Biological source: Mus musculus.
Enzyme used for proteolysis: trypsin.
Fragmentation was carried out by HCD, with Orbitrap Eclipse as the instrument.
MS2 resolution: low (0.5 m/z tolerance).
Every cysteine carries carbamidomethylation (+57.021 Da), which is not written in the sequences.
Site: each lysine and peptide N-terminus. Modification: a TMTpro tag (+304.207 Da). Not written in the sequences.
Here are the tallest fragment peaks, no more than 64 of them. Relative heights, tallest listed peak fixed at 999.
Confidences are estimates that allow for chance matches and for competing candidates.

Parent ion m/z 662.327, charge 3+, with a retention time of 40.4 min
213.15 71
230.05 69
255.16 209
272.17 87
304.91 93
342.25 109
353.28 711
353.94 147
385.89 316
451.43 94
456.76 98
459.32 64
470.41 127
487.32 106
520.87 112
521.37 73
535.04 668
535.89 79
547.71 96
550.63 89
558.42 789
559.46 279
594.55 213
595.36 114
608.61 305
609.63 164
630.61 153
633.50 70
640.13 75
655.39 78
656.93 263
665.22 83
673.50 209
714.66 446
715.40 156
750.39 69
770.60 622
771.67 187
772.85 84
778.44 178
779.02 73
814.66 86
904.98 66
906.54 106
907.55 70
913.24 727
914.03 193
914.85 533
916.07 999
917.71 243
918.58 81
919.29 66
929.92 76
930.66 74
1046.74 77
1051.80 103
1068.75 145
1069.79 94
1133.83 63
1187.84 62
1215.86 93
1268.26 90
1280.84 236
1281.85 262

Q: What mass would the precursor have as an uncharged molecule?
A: With 1.00728 as the proton mass, (m/z − 1.00728) × 3 = 1983.959 Da.

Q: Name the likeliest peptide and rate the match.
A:
* REDFSEFPDAGASPR (confidence 99%)

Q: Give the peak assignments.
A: {"272.17": "y2", "487.32": "y5", "558.42": "y6", "673.50": "y7", "770.60": "y8", "385.89": "y8(2+)", "917.71": "y9", "459.32": "y9(2+)", "1046.74": "y10", "1133.83": "y11", "1280.84": "y12", "353.28": "b3(2+)", "1068.75": "b6", "535.04": "b6(2+)", "1215.86": "b7", "608.61": "b7(2+)", "714.66": "b9(2+)", "778.44": "b11(2+)", "470.41": "b5(2+) or y5-NH3", "559.46": "y6+i", "771.67": "y8+i", "918.58": "y9+i", "1069.79": "b6+i"}